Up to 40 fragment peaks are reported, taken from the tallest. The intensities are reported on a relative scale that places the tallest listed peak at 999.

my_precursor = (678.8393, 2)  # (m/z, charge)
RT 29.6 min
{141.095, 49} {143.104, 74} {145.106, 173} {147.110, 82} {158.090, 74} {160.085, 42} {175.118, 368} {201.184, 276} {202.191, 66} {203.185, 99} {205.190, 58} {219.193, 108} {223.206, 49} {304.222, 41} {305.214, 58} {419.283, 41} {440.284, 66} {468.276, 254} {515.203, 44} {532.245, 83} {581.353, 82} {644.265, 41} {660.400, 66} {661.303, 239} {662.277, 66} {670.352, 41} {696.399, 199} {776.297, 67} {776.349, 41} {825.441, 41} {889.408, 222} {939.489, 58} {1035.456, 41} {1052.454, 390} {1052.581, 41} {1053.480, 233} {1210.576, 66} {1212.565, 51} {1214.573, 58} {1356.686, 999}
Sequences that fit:
- (itraq8)-YIDENQDR [0.99]
Elemental formula: C50[13C]7H89N16[15N]O21
Theoretical neutral mass: 1355.6624 Da
Intensity explained: 30%
Source protein: Cytosolic non-specific dipeptidase (CNDP2, Q96KP4)
Location: 10-17
Taxon: Homo sapiens
Measured neutral mass: 1355.664 Da
Peak annotations: 175.118 (y1), 468.276 (b1), 889.408 (y7), 696.399 (b3), 532.245 (y4), 581.353 (b2), 158.090 (y1-NH3), 440.284 (a1), 305.214 (whole tag), 939.489 (b5), 825.441 (b4), 644.265 (y5-NH3)

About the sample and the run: Sample origin: Homo sapiens. Sample details: strain: Calu-3; material: cells. Peptides were produced with trypsin as the protease. The instrument used was TripleTOF 5600.